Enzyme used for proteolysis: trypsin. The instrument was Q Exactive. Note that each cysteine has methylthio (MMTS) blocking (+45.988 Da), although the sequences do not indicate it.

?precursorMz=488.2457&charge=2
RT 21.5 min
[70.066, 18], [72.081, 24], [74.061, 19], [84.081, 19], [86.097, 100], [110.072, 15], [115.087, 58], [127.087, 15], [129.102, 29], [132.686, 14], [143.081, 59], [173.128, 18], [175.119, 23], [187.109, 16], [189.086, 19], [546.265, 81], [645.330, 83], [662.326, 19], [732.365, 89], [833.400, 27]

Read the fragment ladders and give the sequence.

Precursor at m/z 488.2457 and 2+, hence neutral mass 974.477 Da.

y fragments, read from the C-terminus, starting with one water and one proton (19.018):
y1 175.119: +156.101 = R
y 546.265: +371.146 = unidentified residues
y 645.330: +99.065 = V
y 732.365: +87.035 = S
y 833.400: +101.035 = T
From the last y ion up to MH+: 142.08 = possibly A + A

Sequence with mass gaps: [142.08]TSV[371.146]R.

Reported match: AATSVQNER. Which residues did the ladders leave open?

142.08 Da is AA, whose residues add up to 142.074.
371.146 Da is QNE, whose residues add up to 371.144.
The whole peptide comes to 974.478 Da, against 974.477 measured.

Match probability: 0.99
Fragment annotation:
72.08  imm(V)
74.06  imm(T)
115.09  a2
143.08  b2
175.12  y1
187.11  int(SV)
189.09  int(TS)
546.27  y4
645.33  y5
732.37  y6
833.40  y7